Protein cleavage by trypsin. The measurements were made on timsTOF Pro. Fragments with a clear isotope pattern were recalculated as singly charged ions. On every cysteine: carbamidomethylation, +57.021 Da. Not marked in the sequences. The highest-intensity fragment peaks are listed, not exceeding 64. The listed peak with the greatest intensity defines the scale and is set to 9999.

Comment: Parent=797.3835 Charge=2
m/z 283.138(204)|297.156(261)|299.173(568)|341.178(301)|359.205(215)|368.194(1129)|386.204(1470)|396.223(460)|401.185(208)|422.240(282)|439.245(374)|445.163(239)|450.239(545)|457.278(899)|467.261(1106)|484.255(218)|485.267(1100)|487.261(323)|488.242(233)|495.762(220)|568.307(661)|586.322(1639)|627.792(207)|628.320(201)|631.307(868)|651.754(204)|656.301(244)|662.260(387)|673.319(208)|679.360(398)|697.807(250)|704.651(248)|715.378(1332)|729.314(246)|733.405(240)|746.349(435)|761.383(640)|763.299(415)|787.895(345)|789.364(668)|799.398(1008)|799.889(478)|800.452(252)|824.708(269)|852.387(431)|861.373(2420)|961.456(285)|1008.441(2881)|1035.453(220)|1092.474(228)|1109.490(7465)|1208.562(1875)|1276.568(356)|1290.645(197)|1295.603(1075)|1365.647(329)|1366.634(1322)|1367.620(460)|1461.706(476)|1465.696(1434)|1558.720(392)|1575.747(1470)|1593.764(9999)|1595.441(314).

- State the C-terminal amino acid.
  The residue is asparagine (N).

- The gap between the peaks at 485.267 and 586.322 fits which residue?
  That is a gap of 101.055, so it matches threonine (T) (residue mass 101.048).

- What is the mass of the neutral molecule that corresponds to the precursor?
  1592.752 Da, the result of (m/z minus 1.00728) times 2.

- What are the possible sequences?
  GAVASVTFDDFHK(+86.04)N
Match probability: 0.90

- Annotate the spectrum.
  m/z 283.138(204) ?|297.156(261) ?|299.173(568) b4|341.178(301) ?|359.205(215) ?|368.194(1129) b5-H2O|386.204(1470) b5|396.223(460) ?|401.185(208) ?|422.240(282) ?|439.245(374) ?|445.163(239) ?|450.239(545) ?|457.278(899) a6|467.261(1106) b6-H2O|484.255(218) y3|485.267(1100) b6|487.261(323) ?|488.242(233) ?|495.762(220) ?|568.307(661) b7-H2O|586.322(1639) b7|627.792(207) ?|628.320(201) ?|631.307(868) ?|651.754(204) ?|656.301(244) ?|662.260(387) ?|673.319(208) ?|679.360(398) ?|697.807(250) ?|704.651(248) ?|715.378(1332) b8-H2O|729.314(246) y5-NH3|733.405(240) ?|746.349(435) y5|761.383(640) ?|763.299(415) ?|787.895(345) ?|789.364(668) ?|799.398(1008) ?|799.889(478) ?|800.452(252) ?|824.708(269) ?|852.387(431) ?|861.373(2420) y6|961.456(285) ?|1008.441(2881) y7|1035.453(220) ?|1092.474(228) y8-NH3|1109.490(7465) y8|1208.562(1875) y9|1276.568(356) ?|1290.645(197) ?|1295.603(1075) y10|1365.647(329) ?|1366.634(1322) y11|1367.620(460) ?|1461.706(476) b13|1465.696(1434) y12|1558.720(392) ?|1575.747(1470) ?|1593.764(9999) prec|1595.441(314) ?.

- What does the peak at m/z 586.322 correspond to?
  m/z 586.322, ion b7, the first 7 residues (GAVASVT), charge 1+.

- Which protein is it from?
  Major vault protein (Mvp, Q9EQK5), residues 581 to 594.

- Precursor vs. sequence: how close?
  The deviation from the calculated m/z of 797.3808 is +3.4 ppm.